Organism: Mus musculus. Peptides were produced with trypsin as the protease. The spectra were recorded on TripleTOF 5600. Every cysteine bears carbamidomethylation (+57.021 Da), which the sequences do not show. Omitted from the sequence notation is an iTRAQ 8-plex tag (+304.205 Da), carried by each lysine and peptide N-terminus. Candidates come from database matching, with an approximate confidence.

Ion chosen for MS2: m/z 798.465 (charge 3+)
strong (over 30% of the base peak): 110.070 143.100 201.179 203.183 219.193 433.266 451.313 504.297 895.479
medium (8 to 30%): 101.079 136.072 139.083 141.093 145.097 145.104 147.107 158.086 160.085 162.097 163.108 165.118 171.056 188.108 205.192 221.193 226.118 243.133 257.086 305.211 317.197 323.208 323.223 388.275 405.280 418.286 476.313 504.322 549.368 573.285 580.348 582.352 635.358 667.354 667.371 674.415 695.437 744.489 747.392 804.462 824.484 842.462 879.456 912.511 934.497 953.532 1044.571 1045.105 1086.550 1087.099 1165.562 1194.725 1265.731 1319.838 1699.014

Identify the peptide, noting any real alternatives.
- QAYIDKLEELMK [0.99]

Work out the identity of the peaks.
136.072,imm Y
305.211,intact tag
405.280,a1
433.266,b1
451.313,y1
476.313,a2
504.297,b2
582.352,y2
667.371,b3
695.437,y3
824.484,y4
895.479,b5
953.532,y5

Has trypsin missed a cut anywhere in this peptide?
Missed sites: 1, after K6.

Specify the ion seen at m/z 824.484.
m/z: 824.484 | Ion: y4 | Description: the last 4 residues (ELMK), charge 1+

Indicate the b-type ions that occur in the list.
b1, b2, b3 and b5.

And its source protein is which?
Heat shock protein 105 kDa (Hsph1, Q61699), residues 687 to 698.